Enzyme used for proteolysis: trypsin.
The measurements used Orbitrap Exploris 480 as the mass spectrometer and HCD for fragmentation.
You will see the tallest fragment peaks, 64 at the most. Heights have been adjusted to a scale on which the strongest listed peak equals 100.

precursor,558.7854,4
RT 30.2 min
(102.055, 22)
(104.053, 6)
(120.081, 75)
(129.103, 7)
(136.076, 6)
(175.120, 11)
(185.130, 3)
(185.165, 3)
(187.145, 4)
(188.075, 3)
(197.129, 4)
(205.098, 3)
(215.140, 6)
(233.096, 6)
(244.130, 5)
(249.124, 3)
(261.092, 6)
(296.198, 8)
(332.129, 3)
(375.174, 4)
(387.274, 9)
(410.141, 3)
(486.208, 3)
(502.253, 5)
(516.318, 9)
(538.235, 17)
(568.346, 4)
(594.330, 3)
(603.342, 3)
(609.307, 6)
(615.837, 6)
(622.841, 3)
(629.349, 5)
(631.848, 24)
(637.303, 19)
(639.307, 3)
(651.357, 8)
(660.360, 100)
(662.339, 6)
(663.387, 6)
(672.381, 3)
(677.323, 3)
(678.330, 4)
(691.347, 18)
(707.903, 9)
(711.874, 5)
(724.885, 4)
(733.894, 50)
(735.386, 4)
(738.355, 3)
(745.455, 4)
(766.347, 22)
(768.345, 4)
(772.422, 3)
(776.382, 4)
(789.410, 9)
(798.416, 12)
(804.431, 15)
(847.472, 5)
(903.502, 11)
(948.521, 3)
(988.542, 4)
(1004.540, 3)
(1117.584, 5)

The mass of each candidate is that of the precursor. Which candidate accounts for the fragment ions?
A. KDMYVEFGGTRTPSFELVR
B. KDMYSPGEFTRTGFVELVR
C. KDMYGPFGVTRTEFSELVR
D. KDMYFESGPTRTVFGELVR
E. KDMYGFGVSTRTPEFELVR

Answer: A (KDMYVEFGGTRTPSFELVR). The number of matched b and y ions is 16 for A, 7 for B, 8 for C, 6 for D and 7 for E.

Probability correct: 99%
Ions assigned: 102.055: imm(E), 104.053: imm(M), 120.081: imm(F), 136.076: imm(Y), 175.120: y1, 205.098: internal FG, 244.130: b2, 375.174: b3, 387.274: y3, 410.141: internal DMY, 516.318: y4, 538.235: b4, 594.330: y10-H2O^2+, 603.342: y10^2+, 609.307: a5, 622.841: y11-H2O^2+, 631.848: y11^2+, 637.303: b5, 651.357: y12-H2O^2+, 660.360: y12^2+, 663.387: y5, 724.885: y13-H2O^2+, 733.894: y13^2+, 738.355: a6, 766.347: b6, 789.410: y14-H2O^2+, 798.416: y14^2+, 847.472: y7, 948.521: y8